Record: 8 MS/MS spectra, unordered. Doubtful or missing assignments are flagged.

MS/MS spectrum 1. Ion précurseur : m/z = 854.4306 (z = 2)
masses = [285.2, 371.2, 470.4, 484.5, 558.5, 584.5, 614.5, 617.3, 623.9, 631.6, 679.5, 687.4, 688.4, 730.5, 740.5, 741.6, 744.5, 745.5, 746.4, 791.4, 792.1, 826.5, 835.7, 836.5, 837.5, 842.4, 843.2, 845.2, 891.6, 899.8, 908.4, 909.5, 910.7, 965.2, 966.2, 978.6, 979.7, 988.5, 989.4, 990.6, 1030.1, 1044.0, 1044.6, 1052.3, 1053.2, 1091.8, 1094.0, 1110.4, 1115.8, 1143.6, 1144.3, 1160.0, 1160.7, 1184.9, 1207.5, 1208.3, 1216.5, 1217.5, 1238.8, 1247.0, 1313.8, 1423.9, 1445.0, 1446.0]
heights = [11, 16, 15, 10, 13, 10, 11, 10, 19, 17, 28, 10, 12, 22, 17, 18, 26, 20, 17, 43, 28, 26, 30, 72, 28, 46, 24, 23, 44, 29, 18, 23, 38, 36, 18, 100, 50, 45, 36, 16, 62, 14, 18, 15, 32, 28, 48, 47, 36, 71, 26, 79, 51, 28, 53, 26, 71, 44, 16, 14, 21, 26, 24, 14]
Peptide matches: {"[Carbamidomethyl]-NINAFLSSEEATNLK": 0.35}
Fragment matches:
b2 285.2
a3 371.2
b4 470.4
b5 617.3
b6 730.5
y8 891.6
y9 978.6
y9 isotope 979.7
y10 1091.8
y11 1238.8
y13 1423.9

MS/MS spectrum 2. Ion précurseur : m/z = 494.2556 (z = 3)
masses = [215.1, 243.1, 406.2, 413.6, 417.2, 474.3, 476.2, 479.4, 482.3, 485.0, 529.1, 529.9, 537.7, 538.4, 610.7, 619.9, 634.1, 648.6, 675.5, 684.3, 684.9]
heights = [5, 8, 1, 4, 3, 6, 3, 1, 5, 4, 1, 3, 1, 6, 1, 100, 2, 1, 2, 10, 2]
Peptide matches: {"LEYQNPGGSVK[Label:13C(6)15N(2)]DR[Label:13C(6)15N(4)]": 0.90}
Fragment matches:
a2 215.1
b2 243.1
y11^3+ 413.6
y8^2+ 417.2
y10^2+ 538.4
y11^2+ 619.9
y12-H2O^2+ 675.5
y12^2+ 684.3

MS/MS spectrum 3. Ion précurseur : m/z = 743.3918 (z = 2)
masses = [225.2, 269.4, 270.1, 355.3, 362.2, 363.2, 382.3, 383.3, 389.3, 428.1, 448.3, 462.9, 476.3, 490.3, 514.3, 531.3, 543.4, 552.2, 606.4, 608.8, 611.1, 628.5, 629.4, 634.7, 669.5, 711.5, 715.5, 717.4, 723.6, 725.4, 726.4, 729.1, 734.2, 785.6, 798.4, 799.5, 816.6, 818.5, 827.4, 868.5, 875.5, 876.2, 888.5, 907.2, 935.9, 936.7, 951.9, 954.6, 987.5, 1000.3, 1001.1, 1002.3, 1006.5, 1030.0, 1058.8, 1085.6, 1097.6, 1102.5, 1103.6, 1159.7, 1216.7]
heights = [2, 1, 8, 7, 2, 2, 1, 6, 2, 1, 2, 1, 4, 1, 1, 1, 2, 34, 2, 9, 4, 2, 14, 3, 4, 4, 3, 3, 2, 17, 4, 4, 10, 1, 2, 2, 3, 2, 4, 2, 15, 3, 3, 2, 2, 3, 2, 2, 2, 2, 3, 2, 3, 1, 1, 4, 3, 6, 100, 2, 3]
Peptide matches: {"LGVIPMGTVNDFGR[Label:13C(6)15N(4)]": 0.99}
Fragment matches:
b3 270.1
a4 355.3
b4 383.3
y3 389.3
y10^2+ 552.2
y11^2+ 608.8
y6 717.4
precursor-H2O^2+ 734.2
b9 868.5
y8 875.5
a10 954.6
y9 1006.5
y10-H2O 1085.6
b11 1097.6
y10 1103.6

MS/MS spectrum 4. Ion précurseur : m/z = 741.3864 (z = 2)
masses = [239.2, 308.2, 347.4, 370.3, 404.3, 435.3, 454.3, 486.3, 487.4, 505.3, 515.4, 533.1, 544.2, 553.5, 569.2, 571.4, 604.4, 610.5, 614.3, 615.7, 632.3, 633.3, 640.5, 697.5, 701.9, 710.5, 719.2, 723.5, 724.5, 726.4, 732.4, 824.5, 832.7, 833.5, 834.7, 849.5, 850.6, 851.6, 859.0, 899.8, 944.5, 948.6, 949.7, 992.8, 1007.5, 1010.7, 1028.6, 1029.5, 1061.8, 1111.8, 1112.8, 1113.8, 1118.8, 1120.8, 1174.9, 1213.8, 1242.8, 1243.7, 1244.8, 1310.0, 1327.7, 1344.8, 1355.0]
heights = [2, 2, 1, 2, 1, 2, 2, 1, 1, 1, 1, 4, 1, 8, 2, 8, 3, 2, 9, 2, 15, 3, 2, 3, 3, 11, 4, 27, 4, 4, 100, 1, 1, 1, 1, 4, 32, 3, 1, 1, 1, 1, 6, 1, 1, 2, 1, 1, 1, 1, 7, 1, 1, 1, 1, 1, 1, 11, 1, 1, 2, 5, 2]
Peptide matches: {"HTMYVPLSVNANK[Label:13C(6)15N(2)]": 0.99}
Fragment matches:
y4 454.3
y5 553.5
a5 604.4
b5-H2O 614.3
b5 632.3
b5 isotope 633.3
precursor-H2O^2+ 732.4
y8 850.6
y8 isotope 851.6
y9 949.7
y10 1112.8
y10 isotope 1113.8
y11 1243.7
y11 isotope 1244.8
y12 1344.8

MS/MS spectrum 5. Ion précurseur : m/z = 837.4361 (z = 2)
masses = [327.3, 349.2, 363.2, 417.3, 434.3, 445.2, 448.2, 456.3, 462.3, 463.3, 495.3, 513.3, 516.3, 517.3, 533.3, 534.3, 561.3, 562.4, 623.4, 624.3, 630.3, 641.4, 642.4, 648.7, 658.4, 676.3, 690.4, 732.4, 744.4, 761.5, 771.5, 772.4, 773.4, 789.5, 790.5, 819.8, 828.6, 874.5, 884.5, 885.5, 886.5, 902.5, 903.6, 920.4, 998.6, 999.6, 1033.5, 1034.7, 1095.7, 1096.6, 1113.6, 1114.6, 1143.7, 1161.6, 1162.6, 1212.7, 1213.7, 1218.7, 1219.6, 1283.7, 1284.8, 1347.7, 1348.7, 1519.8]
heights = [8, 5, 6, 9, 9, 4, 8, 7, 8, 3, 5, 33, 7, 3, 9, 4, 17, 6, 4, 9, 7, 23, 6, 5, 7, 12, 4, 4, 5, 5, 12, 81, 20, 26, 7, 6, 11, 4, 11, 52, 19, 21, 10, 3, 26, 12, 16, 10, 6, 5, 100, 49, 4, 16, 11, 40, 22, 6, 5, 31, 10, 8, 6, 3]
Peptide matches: {"LGGYAVDLLMQGETAK[Label:13C(6)15N(2)]": 0.99}
Fragment matches:
y3 327.3
a4 363.2
a5 434.3
b5-NH3 445.2
y4 456.3
b5 462.3
b5 isotope 463.3
y5-H2O 495.3
y5 513.3
a6 533.3
b6 561.3
b6 isotope 562.4
y6-H2O 623.4
y6-NH3 624.3
y6 641.4
b7-H2O 658.4
b7 676.3
a8 761.5
b8-H2O 771.5
y7 772.4
y7 isotope 773.4
b8 789.5
b8 isotope 790.5
precursor-H2O^2+ 828.6
a9 874.5
b9-H2O 884.5
y8 885.5
y8 isotope 886.5
b9 902.5
b9 isotope 903.6
y9 998.6
y9 isotope 999.6
b10 1033.5
b10 isotope 1034.7
y10-H2O 1095.7
y10 1113.6
y10 isotope 1114.6
b11-H2O 1143.7
b11 1161.6
b11 isotope 1162.6
y11 1212.7
y11 isotope 1213.7
b12 1218.7
b12 isotope 1219.6
y12 1283.7
y12 isotope 1284.8
b13 1347.7
b13 isotope 1348.7
b15 1519.8

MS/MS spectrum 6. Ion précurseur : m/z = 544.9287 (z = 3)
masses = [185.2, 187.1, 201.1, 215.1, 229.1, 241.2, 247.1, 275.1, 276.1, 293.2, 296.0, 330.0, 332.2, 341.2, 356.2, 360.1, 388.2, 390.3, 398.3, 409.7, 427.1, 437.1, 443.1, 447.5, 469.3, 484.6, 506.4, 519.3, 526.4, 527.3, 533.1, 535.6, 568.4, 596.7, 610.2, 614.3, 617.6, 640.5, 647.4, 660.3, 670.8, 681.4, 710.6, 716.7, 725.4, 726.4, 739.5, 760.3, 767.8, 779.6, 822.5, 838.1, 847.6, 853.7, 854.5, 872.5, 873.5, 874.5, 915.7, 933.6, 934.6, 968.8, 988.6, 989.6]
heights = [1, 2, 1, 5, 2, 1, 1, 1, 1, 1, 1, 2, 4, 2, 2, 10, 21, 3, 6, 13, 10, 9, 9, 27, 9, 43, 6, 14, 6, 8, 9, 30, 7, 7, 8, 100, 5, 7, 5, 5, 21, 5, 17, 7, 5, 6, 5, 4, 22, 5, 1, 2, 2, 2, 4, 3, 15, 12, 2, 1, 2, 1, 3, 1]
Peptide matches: {"EYIMQDGDIVHFR[Label:13C(6)15N(4)]": 0.99}
Fragment matches:
y2 332.2
y5^2+ 341.2
b3-H2O 388.2
y7^2+ 427.1
y11^3+ 447.5
y3 469.3
y8^2+ 484.6
b4-H2O 519.3
b9^2+ 533.1
y4 568.4
y10^2+ 614.3
b5-H2O 647.4
y11^2+ 670.8
y5 681.4

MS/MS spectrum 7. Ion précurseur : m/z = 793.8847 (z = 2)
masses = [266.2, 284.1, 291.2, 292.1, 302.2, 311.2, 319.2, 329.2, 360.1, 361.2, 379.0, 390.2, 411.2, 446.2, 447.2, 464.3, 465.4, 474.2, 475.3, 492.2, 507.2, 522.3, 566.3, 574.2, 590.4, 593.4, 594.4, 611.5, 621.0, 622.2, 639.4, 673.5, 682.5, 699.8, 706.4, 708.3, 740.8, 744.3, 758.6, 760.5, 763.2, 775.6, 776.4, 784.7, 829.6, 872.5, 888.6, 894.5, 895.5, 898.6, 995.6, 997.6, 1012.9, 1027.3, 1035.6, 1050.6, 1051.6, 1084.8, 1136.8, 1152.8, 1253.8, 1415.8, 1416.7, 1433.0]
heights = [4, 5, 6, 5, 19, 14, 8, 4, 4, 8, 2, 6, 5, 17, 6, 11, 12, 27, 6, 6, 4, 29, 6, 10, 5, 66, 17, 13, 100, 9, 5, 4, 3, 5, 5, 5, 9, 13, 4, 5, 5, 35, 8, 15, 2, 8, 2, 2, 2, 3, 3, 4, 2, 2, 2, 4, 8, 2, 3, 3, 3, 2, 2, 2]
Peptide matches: {"VAYTTYQAVSGSGM[Oxidation]K[Label:13C(6)15N(2)]": 0.90}
Fragment matches:
y2-H2O 284.1
y2 302.2
y4 446.2
y4 isotope 447.2
y6 590.4
y14^2+ 744.3
y8 760.5
precursor-H2O^2+ 784.7
y9 888.6
b8 898.6
b9 997.6
y10 1051.6
y12 1253.8
y13 1416.7

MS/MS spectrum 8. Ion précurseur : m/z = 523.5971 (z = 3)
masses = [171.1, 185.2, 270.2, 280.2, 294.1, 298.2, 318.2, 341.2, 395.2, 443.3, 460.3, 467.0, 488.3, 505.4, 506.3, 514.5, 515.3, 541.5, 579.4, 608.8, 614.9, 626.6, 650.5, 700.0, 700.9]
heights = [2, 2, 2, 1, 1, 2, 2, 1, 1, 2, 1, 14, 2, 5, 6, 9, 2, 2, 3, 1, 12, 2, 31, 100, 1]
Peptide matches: {"AVVAAEDSGK[Label:13C(6)15N(2)]AEDYK[Label:13C(6)15N(2)]": 0.90}
Fragment matches:
b2 171.1
b3 270.2
y2 318.2
y13^3+ 467.0
y9^2+ 514.5
y10^2+ 579.4
y11^2+ 614.9
b13^2+ 626.6
y12^2+ 650.5
y13^2+ 700.0

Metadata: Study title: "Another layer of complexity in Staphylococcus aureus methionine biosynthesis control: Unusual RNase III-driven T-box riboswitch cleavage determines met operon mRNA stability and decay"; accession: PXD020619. Species: Staphylococcus aureus subsp. aureus str. Newman. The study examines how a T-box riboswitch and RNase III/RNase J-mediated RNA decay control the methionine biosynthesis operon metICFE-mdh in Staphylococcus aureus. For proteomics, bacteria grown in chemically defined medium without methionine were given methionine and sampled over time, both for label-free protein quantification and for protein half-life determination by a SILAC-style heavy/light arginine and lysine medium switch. Glass-bead lysis, TCEP reduction, iodoacetamide alkylation, tryptic in-solution digest, C18 ZipTip desalting; nanoLC (20 cm C18, 180 min acetonitrile gradient) on Orbitrap Elite/Velos Pro, full scan at 60,000 resolution, top-20 CID MS/MS in ion trap. Protease for the digest: trypsin. Low-resolution MS/MS; allow 0.5 m/z on fragment masses.